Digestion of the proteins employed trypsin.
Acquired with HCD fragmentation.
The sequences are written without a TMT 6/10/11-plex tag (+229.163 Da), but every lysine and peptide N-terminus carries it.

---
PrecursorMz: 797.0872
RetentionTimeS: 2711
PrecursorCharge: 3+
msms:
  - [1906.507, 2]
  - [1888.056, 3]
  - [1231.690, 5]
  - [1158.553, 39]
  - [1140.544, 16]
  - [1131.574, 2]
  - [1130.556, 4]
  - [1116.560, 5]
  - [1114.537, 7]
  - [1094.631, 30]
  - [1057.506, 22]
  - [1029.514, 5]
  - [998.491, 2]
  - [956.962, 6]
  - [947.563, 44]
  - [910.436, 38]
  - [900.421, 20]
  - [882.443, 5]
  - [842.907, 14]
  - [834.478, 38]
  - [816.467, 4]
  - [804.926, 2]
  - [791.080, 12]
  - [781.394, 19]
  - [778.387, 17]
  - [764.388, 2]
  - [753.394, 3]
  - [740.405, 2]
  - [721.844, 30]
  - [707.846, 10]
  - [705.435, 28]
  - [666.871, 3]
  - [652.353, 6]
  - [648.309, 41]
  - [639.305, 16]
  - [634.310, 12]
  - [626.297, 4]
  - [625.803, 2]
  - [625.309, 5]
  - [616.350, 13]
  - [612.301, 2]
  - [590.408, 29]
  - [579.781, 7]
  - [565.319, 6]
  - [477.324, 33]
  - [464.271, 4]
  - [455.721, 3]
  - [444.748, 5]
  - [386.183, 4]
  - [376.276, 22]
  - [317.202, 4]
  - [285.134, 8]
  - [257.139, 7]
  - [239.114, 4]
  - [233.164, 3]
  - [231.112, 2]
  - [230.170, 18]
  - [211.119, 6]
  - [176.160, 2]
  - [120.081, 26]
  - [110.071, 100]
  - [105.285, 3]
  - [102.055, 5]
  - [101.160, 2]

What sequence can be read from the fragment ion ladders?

Taking the precursor at m/z 797.0872 with its charge of 3+, we get a neutral mass of 2388.240 Da.

y ladder as read from the C-terminus, with water plus a proton (19.018) as the base:
y1 376.276: +357.258 = K(+229.16)
y2 477.324: +101.048 = T
y3 590.408: +113.084 = L/I
y4 705.435: +115.027 = D
y5 834.478: +129.043 = E
y6 947.563: +113.085 = L/I
y7 1094.631: +147.068 = F
y8 1231.690: +137.059 = H
Last y ion to whole peptide (MH+): 1157.56 = a stretch of undetermined residues

b ions, from the N-terminus, starting at a proton (1.007):
b1 317.202: +316.195 = S with the terminal +229.16
b2 464.271: +147.069 = F
b3 565.319: +101.048 = T
b4 652.353: +87.034 = S
b5 781.394: +129.041 = E
b6 910.436: +129.042 = E
b7 1057.506: +147.070 = F
b8 1158.553: +101.047 = T

We match the spectrum to SFTSEEFTHFLEDLTK, calculated mass 2388.225 Da. The ladders do not distinguish L from I.

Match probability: 99%
Matched peaks: y1 376.276; y2 477.324; y3 590.408; y4 705.435; y5 834.478; y6 947.563; y7 1094.631; y8 1231.690; y8++ 616.350; y9++ 666.871; y10++ 740.405; y11++ 804.926; b1 317.202; b2 464.271; b3 565.319; b4 652.353; b5 781.394; b6 910.436; b7 1057.506; b8 1158.553; b9++ 648.309; b10++ 721.844; b11++ 778.387; b12++ 842.907; b13++ 900.421; b14++ 956.962; y5-H2O 816.467; b8-H2O 1140.544; b9-H2O++ 639.305; b15-H2O++ 998.491; a5 753.394; a6 882.443; a7 1029.514; a8 1130.556; parent-H2O+++ 791.080; internal-TH-CO 211.119; internal-TH 239.114; internal-HF-CO 257.139; internal-HF 285.134; internal-FTH 386.183; E immonium 102.055; H immonium 110.071; F immonium 120.081; whole tag 230.170